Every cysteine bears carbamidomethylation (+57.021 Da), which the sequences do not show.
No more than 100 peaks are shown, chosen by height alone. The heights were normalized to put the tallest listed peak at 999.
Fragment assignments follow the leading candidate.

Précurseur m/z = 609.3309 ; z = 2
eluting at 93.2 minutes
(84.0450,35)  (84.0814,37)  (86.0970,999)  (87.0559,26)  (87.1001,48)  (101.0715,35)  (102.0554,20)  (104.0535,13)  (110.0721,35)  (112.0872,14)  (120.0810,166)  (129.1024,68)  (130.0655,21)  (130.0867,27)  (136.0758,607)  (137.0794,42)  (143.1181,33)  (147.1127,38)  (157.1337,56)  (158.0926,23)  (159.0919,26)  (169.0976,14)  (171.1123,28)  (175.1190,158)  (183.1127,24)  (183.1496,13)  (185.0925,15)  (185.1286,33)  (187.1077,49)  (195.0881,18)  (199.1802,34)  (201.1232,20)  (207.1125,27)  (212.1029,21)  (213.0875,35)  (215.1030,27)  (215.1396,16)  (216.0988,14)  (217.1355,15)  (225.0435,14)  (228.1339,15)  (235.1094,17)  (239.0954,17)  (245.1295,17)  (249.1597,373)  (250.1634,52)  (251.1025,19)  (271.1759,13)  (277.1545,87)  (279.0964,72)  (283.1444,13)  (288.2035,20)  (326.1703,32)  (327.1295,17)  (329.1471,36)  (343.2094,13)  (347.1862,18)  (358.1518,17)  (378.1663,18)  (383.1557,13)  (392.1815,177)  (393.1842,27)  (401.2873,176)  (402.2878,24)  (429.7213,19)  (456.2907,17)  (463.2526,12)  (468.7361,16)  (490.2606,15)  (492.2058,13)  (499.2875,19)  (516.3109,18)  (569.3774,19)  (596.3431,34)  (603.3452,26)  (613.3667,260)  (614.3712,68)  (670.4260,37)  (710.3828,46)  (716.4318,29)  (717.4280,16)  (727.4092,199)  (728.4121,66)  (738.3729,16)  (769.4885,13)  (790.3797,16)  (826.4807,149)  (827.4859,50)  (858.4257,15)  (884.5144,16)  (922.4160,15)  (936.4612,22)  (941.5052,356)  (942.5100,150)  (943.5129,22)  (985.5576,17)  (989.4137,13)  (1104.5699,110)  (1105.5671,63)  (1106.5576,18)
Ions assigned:
y1+	175.1190
y2+	288.2035
y3+	401.2873
y4+	516.3109
y5+	613.3667
y6+	727.4092
y7+	826.4807
y8+	941.5052
y9+	1104.5699
b2+	277.1545
b3+	392.1815
y1-NH3+	158.0926
y2-NH3+	271.1759
y4-NH3+	499.2875
y5-NH3+	596.3431
y6-NH3+	710.3828
a2+	249.1597
PD-CO internal	185.0925
DV-CO internal	187.1077
NP internal	212.1029
PD internal	213.0875
DV internal	215.1030
YD-CO internal	251.1025
YD internal	279.0964
PDI internal	326.1703
NPD internal	327.1295
DVN internal	329.1471
YDV internal	378.1663
YDVN internal	492.2058
imm(L/I)	86.0970
imm(N)	87.0559
imm(R-NH3)	112.0872
imm(Y)	136.0758
imm(L/I) M+1	87.1001
imm(Y) M+1	137.0794
a2+ M+1	250.1634
b3+ M+1	393.1842
y3+ M+1	402.2878
y5+ M+1	614.3712
y6+ M+1	728.4121
y7+ M+1	827.4859
y8+ M+1	942.5100
y8+ M+2	943.5129
y9+ M+1	1105.5671
Candidates:
1. IYDVNPDILR (firm)
Molecular formula: C55H88N14O17
Calculated mass: 1216.6452 Da
Explained intensity: 78%
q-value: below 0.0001
Source protein: glucan endo-1,3-beta-D-glucosidase (LOC100793715, K7MVE5)
Location: 57-66
Protein's organism: Glycine max
Order taken from the database: none

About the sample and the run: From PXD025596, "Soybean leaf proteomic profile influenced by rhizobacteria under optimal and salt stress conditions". The sample was prepared from Glycine max. Leaf protein extracted with a plant total protein kit after methanol/acetone washes, tryptic digestion, shotgun LC-MS/MS on Orbitrap, Mascot search against soybean RefSeq. Sample details: material: leaf; setting: growth chamber, vermiculite; time: 28 days after planting. The protease used was trypsin. Mass spectrometer: Q Exactive HF.